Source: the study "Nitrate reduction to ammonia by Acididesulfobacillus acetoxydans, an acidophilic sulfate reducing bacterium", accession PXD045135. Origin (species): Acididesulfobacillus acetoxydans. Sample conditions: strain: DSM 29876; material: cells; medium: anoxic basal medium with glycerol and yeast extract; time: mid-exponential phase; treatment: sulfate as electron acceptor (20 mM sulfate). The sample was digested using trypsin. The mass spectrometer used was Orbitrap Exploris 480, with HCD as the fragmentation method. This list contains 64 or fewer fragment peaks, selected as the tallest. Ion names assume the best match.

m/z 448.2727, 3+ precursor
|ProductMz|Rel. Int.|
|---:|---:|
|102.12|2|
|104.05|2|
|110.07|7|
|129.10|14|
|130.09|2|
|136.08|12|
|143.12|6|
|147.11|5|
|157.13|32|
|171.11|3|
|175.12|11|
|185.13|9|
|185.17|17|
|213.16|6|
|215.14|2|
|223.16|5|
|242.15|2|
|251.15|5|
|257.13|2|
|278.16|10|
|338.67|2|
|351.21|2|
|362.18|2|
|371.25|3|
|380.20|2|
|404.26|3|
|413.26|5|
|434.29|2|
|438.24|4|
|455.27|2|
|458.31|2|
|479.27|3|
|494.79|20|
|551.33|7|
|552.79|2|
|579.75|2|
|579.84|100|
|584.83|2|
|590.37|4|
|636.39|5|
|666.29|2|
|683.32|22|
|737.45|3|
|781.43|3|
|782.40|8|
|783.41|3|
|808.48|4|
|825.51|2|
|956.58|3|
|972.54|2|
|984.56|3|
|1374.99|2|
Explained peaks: y(1) +R at 175.12; y(3) +PV at 371.25; y(7) at 825.51; y(7)++ at 413.26; y(8)++ +Y at 494.79; y(9)++ +L at 551.33; y(10)++ +G at 579.84; y(11)++ +L at 636.39; b(2) +AL at 185.13; b(3) +G at 242.15; y(6)-NH3 at 737.45; y(7)-NH3 at 808.48; a(2) at 157.13; internal LG-CO at 143.12; internal LG at 171.11; immonium Y at 136.08
Ranking:
* ALGLYANIRPVR | 0.99
Calculated monoisotopic mass: 1341.7881 Da | Matched intensity: 58% | Bonds covered: 7 of 11 | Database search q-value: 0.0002 | Protein: 3-isopropylmalate dehydrogenase (leuB, A0A8S0W8A3) | Order not shown by the fragments: A6-R9, P10-V11